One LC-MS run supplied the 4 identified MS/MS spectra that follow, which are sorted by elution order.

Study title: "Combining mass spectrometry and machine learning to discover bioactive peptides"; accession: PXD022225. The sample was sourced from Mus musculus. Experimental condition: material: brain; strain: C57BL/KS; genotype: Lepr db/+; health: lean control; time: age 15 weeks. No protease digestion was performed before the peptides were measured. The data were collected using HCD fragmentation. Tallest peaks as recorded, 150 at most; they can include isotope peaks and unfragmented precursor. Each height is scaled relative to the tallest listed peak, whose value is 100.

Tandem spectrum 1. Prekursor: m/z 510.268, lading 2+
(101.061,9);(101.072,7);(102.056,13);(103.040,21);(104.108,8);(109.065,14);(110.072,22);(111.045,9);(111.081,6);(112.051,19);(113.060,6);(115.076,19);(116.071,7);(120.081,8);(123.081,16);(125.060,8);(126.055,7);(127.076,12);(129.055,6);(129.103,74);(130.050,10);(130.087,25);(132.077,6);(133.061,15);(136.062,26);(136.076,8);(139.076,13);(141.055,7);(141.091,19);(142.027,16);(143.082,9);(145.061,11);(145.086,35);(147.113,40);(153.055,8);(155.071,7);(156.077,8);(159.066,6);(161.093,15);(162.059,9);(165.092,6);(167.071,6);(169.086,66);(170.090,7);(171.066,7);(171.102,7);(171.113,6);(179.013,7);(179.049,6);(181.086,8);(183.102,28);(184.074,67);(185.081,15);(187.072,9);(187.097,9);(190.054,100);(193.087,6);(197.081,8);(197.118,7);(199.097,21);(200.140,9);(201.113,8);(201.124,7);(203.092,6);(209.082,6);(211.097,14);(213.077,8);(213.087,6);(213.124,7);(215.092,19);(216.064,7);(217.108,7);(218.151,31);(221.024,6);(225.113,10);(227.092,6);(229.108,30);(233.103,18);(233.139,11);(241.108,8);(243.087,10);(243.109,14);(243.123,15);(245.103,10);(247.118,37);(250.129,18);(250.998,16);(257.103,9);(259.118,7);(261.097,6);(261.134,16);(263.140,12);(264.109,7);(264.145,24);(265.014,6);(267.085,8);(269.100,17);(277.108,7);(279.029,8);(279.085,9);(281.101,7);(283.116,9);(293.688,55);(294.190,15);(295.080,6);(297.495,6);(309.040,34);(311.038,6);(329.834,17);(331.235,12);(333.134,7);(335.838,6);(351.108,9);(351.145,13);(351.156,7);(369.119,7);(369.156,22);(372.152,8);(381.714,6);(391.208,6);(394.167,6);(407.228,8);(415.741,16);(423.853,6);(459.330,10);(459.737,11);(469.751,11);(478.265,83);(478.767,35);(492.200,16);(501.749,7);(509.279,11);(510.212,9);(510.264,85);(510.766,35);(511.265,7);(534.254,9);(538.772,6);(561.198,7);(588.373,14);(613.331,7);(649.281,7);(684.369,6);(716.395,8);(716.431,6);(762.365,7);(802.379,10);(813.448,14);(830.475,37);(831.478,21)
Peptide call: (ac)-M(ox)NQEKLAK
Conf.: very high, 99%
Molecular formula: C42H74N12O15S
Intensity explained: 32%
Interpreted peaks: 101.072 is immonium Q, 102.056 is immonium E, 129.103 is y(1)-H2O, 130.087 is y(1)-NH3, 147.113 is y(1), 162.059 is a(1), 190.054 is b(1), 200.140 is y(2)-H2O, 201.124 is y(2)-NH3, 218.151 is y(2), 331.235 is y(3), 407.228 is y(7)-NH3++, 415.741 is y(7)++, 459.330 is y(4), 478.265 is prec-CH4SO++, 478.767 is prec-CH4SO++ iso1, 501.749 is prec-NH3++, 510.264 is prec++, 510.766 is prec++ iso1, 511.265 is prec++ iso2, 561.198 is b(4), 588.373 is y(5), 716.431 is y(6), 802.379 is b(6), 813.448 is y(7)-NH3, 830.475 is y(7), 831.478 is y(7) iso1

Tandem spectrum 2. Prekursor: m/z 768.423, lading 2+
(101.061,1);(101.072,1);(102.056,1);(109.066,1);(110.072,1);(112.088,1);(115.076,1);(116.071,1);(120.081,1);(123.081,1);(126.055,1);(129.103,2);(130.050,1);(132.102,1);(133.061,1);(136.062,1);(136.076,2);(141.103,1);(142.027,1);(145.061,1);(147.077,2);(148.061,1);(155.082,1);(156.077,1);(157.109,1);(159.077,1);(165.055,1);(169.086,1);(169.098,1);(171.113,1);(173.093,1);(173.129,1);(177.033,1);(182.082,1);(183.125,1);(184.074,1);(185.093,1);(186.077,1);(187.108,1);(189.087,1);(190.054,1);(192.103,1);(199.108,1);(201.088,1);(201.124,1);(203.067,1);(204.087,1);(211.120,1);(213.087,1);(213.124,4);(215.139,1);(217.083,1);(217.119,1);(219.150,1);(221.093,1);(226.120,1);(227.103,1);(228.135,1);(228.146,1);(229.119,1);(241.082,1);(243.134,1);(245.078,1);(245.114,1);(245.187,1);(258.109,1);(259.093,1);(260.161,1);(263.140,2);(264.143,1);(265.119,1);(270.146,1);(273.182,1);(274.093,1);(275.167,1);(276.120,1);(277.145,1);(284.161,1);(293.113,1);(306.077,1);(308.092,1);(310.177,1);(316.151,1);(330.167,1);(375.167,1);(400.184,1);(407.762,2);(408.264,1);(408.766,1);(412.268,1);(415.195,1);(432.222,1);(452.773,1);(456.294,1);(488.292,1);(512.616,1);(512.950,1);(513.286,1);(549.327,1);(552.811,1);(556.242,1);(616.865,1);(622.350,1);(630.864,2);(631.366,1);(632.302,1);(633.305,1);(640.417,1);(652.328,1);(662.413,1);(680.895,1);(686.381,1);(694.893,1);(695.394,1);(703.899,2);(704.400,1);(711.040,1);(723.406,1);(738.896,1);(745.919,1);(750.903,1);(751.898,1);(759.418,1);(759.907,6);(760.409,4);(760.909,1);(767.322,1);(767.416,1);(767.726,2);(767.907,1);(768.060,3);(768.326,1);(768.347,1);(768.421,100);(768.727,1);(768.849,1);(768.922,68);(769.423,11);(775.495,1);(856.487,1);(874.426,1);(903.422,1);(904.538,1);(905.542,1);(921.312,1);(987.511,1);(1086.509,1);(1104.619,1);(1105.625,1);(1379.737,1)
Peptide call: RALAHLLEAERQE
Conf.: very high, 99%
Molecular formula: C65H110N22O21
Intensity explained: 76%
Interpreted peaks: 101.072 is immonium Q, 102.056 is immonium E, 110.072 is immonium H, 112.088 is immonium R-NH3, 130.050 is y(1)-H2O, 148.061 is y(1), 211.120 is b(2)-NH3, 228.146 is b(2), 258.109 is y(2)-H2O, 259.093 is y(2)-NH3, 276.120 is y(2), 412.268 is b(4), 415.195 is y(3)-NH3, 432.222 is y(3), 452.773 is b(8)++, 488.292 is b(9)++, 549.327 is b(5), 552.811 is b(10)++, 622.350 is b(11)-NH3++, 630.864 is b(11)++, 631.366 is b(11)++ iso1, 632.302 is y(5), 633.305 is y(5) iso1, 662.413 is b(6), 686.381 is b(12)-NH3++, 694.893 is b(12)++, 695.394 is b(12)++ iso1, 759.418 is prec-H2O++, 759.907 is prec-NH3++, 760.409 is prec-NH3++ iso1, 760.909 is prec-NH3++ iso2, 768.421 is prec++, 768.922 is prec++ iso1, 769.423 is prec++ iso2, 775.495 is b(7), 874.426 is y(7), 904.538 is b(8), 905.542 is b(8) iso1, 987.511 is y(8), 1104.619 is b(10), 1105.625 is b(10) iso1, 1379.737 is y(12)

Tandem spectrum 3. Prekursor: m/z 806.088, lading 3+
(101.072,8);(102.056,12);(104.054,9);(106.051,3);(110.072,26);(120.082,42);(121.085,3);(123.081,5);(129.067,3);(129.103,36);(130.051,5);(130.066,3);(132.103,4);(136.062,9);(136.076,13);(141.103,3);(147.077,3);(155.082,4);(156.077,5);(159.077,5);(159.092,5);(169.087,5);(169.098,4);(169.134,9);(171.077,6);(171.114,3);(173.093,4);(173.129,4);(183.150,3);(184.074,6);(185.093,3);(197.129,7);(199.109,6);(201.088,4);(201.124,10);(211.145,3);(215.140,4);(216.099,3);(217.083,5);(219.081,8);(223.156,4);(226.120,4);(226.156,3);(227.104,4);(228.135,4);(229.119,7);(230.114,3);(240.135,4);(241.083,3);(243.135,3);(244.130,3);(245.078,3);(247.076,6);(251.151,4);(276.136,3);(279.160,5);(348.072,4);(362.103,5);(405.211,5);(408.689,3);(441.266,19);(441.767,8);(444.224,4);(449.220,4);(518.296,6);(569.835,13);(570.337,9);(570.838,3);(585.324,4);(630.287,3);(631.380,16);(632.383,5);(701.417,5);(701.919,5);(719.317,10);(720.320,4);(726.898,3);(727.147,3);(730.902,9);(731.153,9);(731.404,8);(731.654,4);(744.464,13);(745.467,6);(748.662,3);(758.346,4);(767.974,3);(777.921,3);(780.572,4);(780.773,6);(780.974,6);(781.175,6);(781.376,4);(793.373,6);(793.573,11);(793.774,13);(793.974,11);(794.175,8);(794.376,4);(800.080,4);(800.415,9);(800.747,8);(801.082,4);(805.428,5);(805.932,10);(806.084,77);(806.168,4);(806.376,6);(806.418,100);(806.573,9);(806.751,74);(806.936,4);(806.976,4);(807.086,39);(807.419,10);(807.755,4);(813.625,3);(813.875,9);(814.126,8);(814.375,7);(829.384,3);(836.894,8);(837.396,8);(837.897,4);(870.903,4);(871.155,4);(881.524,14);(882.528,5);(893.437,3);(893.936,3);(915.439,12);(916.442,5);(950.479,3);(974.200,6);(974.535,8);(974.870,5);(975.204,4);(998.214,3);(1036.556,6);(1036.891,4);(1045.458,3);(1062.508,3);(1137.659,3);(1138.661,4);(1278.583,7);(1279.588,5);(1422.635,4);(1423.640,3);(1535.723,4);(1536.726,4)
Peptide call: RTGEMSGPVFTDSGIHIILRTE
Conf.: very high, 99%
Molecular formula: C104H170N30O34S
Intensity explained: 53%
Interpreted peaks: 102.056 is immonium E, 104.054 is immonium M, 110.072 is immonium H, 120.082 is immonium F, 121.085 is immonium F iso1, 130.051 is y(1)-H2O, 405.211 is y(3), 408.689 is b(8)++, 441.266 is y(7)++, 441.767 is y(7)++ iso1, 444.224 is b(4), 449.220 is b(9)-H2O++, 518.296 is y(4), 569.835 is y(10)++, 570.337 is y(10)++ iso1, 570.838 is y(10)++ iso2, 631.380 is y(5), 632.383 is y(5) iso1, 719.317 is b(7), 720.320 is b(7) iso1, 744.464 is y(6), 745.467 is y(6) iso1, 800.080 is prec-H2O+++, 800.415 is prec-NH3+++, 800.747 is prec-NH3+++ iso1, 801.082 is prec-NH3+++ iso2, 806.084 is prec+++, 806.418 is prec+++ iso1, 806.751 is prec+++ iso2, 807.086 is prec+++ iso3, 836.894 is b(16)++, 837.396 is b(16)++ iso1, 837.897 is b(16)++ iso2, 881.524 is y(7), 882.528 is y(7) iso1, 893.437 is b(17)++, 893.936 is b(17)++ iso1, 915.439 is b(9), 916.442 is b(9) iso1, 1062.508 is b(10), 1138.661 is y(10), 1278.583 is b(12), 1279.588 is b(12) iso1, 1422.635 is b(14), 1423.640 is b(14) iso1, 1535.723 is b(15), 1536.726 is b(15) iso1

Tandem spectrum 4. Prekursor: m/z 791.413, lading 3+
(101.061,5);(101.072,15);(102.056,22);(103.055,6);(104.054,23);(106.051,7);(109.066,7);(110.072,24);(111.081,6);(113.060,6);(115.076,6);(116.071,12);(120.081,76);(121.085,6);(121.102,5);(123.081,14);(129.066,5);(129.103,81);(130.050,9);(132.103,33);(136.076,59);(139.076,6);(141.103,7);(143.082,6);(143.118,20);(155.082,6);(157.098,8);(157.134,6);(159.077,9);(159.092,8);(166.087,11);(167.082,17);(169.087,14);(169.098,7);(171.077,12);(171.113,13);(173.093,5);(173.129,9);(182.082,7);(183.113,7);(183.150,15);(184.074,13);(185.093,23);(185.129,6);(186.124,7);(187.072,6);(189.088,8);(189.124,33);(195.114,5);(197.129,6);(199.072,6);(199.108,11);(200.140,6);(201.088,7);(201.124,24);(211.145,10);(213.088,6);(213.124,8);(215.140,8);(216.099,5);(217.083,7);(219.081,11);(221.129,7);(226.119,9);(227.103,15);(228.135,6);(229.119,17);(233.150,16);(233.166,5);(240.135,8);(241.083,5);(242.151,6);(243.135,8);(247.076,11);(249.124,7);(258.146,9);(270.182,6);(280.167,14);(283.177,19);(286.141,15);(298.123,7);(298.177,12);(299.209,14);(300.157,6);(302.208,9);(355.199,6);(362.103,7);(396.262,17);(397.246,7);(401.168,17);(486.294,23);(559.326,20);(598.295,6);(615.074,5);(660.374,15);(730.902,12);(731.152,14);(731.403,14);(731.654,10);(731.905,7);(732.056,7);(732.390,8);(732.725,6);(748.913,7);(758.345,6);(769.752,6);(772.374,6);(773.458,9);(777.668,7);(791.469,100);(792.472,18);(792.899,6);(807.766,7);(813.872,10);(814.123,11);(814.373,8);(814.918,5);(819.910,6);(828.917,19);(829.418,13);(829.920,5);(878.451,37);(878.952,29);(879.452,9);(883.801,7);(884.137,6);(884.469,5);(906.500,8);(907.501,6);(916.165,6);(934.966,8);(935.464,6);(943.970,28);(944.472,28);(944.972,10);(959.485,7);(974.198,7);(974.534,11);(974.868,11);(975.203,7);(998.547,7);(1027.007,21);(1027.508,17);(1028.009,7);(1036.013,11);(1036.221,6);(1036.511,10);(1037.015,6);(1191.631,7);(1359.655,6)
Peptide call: GTNLEDRKQSTEPSIVMPSIGL
Conf.: high, 90%
Molecular formula: C100H170N28O36S
Intensity explained: 25%
Interpreted peaks: 101.072 is immonium Q, 102.056 is immonium E, 104.054 is immonium M, 132.103 is y(1), 159.077 is b(2), 171.113 is y(2)-H2O, 189.124 is y(2), 302.208 is y(3), 486.294 is y(5), 772.374 is b(14)++, 819.910 is b(15)-H2O++, 828.917 is b(15)++, 829.418 is b(15)++ iso1, 829.920 is b(15)++ iso2, 878.451 is b(16)++, 878.952 is b(16)++ iso1, 879.452 is b(16)++ iso2, 934.966 is b(17)-H2O++, 935.464 is b(17)-H2O++ iso1, 943.970 is b(17)++, 944.472 is b(17)++ iso1, 944.972 is b(17)++ iso2, 1027.007 is b(19)-H2O++, 1027.508 is b(19)-H2O++ iso1, 1028.009 is b(19)-H2O++ iso2, 1036.013 is b(19)++, 1036.511 is b(19)++ iso1, 1037.015 is b(19)++ iso2, 1359.655 is b(12)